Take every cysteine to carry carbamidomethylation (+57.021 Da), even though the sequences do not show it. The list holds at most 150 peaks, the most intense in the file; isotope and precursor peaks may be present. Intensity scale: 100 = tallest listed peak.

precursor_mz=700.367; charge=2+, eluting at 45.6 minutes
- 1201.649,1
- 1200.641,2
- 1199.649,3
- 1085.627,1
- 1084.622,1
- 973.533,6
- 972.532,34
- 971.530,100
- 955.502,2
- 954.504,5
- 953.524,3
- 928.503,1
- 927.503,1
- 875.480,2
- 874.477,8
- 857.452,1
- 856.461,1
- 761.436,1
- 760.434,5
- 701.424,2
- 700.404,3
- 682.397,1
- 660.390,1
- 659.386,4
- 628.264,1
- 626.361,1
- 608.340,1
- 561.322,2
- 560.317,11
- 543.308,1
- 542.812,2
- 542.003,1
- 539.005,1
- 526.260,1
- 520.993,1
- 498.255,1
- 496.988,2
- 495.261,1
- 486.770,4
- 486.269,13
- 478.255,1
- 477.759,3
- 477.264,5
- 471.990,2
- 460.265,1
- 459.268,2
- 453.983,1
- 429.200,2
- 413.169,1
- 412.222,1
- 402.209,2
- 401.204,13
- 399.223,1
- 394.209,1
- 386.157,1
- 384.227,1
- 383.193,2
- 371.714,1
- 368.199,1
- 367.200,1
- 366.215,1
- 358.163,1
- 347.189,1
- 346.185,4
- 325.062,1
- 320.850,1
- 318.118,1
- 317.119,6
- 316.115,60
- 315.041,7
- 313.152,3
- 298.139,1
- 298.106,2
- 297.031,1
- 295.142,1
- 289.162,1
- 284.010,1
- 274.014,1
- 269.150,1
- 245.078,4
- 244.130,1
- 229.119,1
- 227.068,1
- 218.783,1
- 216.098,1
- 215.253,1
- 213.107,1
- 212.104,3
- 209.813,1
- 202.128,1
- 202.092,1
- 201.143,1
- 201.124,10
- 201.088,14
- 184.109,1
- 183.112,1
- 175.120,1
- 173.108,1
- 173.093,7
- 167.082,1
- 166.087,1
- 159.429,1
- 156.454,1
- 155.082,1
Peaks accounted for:
ion	m/z
y1	175.120
y2	289.162
y3	346.185
y4	459.268
y5	560.317
y6	659.386
y7	760.434
y8	874.477
y9	971.530
y9²⁺	486.269
y10	1084.622
y10²⁺	542.812
y11	1199.649
b2	201.088
b3	316.115
b4	429.200
y7-H2O²⁺	371.714
y8-H2O	856.461
y8-NH3	857.452
y9-H2O	953.524
y9-NH3	954.504
y9-H2O²⁺	477.264
y9-NH3²⁺	477.759
b3-H2O	298.106
a2	173.093
a4	401.204
internal-TV-H2O	183.112
internal-PN-CO	184.109
internal-TV	201.124
internal-PN	212.104
internal-NT	216.098
internal-ED-H2O	227.068
internal-DI	229.119
internal-ED	245.078
internal-PNT-H2O	295.142
internal-PNT	313.152
internal-EDI	358.163
internal-PNTV	412.222
b2 iso1	202.092
internal-TV iso1	202.128
internal-PN iso1	213.107
b3 iso1	317.119
y3 iso1	347.189
a4 iso1	402.209
y9²⁺ iso1	486.770
y5 iso1	561.322
y6 iso1	660.390
y7 iso1	761.436
y8 iso1	875.480
y9-NH3 iso1	955.502
y9 iso1	972.532
y9 iso2	973.533
y10 iso1	1085.627
Candidate sequences: {"AEDIPNTVTLGNR": 0.99}
Mods: none | Elemental formula: C58H98N18O22 | Intensity explained: 91% | Protein match: Amine oxidase [copper-containing] 2 (AOC2, O75106) | Organism: Homo sapiens

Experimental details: The sample was taken from Homo sapiens. Spectra were acquired by HCD fragmentation.